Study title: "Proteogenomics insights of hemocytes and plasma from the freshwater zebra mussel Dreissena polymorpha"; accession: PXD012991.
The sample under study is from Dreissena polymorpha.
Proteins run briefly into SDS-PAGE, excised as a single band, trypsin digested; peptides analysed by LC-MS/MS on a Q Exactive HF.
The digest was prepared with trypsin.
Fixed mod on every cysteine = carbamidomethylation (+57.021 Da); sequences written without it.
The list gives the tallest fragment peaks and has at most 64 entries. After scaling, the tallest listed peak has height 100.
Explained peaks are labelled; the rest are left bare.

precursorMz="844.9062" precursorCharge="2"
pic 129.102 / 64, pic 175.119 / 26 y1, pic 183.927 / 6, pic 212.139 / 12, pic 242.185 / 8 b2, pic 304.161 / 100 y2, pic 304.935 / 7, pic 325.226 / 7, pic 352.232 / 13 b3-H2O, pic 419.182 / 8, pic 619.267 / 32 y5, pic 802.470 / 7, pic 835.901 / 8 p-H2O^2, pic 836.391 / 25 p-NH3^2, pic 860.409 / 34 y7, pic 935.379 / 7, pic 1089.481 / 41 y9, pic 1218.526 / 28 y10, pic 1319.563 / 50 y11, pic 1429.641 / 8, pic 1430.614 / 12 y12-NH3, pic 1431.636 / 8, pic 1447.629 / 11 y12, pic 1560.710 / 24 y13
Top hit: KLQTENDQIAEDER
Estimated confidence: 99%
Not ruled out: -
Theoretical neutral mass: 1687.8013 Da; Share of listed intensity explained: 75%; Bonds covered: 9 of 13; From protein: Vacuolar protein sorting-associated protein 11 homolog (DPMN_115148, A0A9D4KLC5); Position in protein: 770-783; Residues the ladder does not order: N6-D7, Q8-I9, A10-D12